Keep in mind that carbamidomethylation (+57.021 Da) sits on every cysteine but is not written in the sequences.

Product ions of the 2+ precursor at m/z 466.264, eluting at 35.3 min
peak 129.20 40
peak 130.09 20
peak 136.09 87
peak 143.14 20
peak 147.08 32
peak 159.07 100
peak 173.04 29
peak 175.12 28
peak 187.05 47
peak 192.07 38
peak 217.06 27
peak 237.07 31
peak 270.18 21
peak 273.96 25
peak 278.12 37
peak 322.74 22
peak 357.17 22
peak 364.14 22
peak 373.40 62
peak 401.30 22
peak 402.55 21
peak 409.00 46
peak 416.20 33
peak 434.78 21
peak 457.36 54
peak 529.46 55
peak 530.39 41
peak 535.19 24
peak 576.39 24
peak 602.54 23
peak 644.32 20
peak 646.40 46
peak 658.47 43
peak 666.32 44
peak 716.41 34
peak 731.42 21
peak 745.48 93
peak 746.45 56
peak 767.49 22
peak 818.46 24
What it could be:
#1 SAEEIKVR (0.55)
Measured neutral mass: 930.513 Da
Assigned peaks: 159.07 -> b2+; 175.12 -> y1+; 270.18 -> b3-H2O+; 273.96 -> y2+; 322.74 -> y5++; 457.36 -> parent-H2O++; 644.32 -> y5+; 658.47 -> b6+

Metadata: Proteolytic enzyme: trypsin. Instrument: Orbitrap Fusion, HCD. Fragment tolerance: 0.5 m/z.